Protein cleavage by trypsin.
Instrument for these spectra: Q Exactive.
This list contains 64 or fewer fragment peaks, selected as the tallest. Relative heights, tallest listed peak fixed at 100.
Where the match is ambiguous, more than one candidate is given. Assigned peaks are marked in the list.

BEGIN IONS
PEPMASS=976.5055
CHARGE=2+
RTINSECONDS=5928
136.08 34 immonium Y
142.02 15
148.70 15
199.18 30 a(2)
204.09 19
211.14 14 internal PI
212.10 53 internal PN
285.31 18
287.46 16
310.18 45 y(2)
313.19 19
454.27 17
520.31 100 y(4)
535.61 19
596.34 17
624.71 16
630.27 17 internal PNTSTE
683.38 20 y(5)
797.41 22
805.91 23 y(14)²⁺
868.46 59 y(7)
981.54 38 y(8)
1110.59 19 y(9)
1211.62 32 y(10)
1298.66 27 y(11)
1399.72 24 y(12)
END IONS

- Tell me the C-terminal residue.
  Residue: lysine (K).

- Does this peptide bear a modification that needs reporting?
  None to report.

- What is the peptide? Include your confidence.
    LLDPNTSTEIANYPIYK - very high

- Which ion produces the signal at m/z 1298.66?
  m/z 1298.66 = y(11); the last 11 residues (STEIANYPIYK), charge 1+.

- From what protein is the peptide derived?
  Rab GTPase-activating protein 1 (RABGAP1, A0A671XC48), residues 198 to 214.

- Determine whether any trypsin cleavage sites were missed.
  No.